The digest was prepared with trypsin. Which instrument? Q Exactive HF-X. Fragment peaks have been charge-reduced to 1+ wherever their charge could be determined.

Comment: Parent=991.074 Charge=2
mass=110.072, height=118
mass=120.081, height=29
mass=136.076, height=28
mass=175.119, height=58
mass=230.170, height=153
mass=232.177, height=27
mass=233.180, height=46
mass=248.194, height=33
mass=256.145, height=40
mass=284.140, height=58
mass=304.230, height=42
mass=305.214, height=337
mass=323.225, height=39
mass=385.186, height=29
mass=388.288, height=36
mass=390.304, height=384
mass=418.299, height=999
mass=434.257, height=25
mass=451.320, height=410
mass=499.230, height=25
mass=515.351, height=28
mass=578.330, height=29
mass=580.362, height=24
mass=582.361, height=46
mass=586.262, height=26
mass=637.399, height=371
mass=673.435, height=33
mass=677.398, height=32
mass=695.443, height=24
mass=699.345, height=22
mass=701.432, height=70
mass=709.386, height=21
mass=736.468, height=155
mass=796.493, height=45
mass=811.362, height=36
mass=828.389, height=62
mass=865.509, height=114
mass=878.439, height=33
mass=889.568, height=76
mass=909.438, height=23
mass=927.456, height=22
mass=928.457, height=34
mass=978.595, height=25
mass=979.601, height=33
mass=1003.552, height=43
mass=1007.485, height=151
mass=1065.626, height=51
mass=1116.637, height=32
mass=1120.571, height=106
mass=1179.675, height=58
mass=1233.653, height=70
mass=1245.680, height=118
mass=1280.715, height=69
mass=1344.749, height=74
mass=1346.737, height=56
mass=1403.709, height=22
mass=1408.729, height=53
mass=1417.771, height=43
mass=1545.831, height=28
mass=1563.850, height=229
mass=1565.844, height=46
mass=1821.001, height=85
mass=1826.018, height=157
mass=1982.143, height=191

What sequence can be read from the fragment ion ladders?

With m/z 991.074 and charge 2+, the precursor has a neutral mass of 1980.133 Da.

y series (read from the C-terminus; start 19.018, water plus a proton):
y1 451.320: +432.302 = K(+304.21)
y2 637.399: +186.079 = W
y3 736.468: +99.069 = V
y4 865.509: +129.041 = E
y5 978.595: +113.086 = L/I
y6 1065.626: +87.031 = S
y7 1179.675: +114.049 = N
y8 1280.715: +101.040 = T
y10 1563.850: +283.135 = a gap that fits P + W (order open)
What is left from the last y ion to MH+: 417.29 = L/I with the terminal +304.21

b series, N-terminal end first, starting from the mass of a proton (1.007):
b1 418.299: +417.292 = L/I with the terminal +304.21
b2 515.351: +97.052 = P
b3 701.432: +186.081 = W
b? 1003.552: +302.120 = an unassigned stretch
b? 1116.637: +113.085 = L/I
b? 1245.680: +129.043 = E
b? 1344.749: +99.069 = V
Subtracting water and the last b ion from MH+: 618.38 = a gap that fits K(+304.21) + W (order open)

It matches (tmtpro)-LPWTNSLEVWK(tmtpro), which is 1980.133 Da by calculation. The masses do not tell L from I, so that choice is not read from the ladders.

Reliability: high
Fragment assignments: y1+ 451.320; y2+ 637.399; y3+ 736.468; y4+ 865.509; y5+ 978.595; y6+ 1065.626; y7+ 1179.675; y8+ 1280.715; y10+ 1563.850; b1+ 418.299; b2+ 515.351; b3+ 701.432; b6+ 1003.552; b7+ 1116.637; b8+ 1245.680; b9+ 1344.749; y10-H2O+ 1545.831; a1+ 390.304; a3+ 673.435; internal PW-CO 256.145; internal PW 284.140; internal PWT 385.186; internal PWTN 499.230; internal PWTNS 586.262; internal PWTNSL 699.345; tag ion 305.214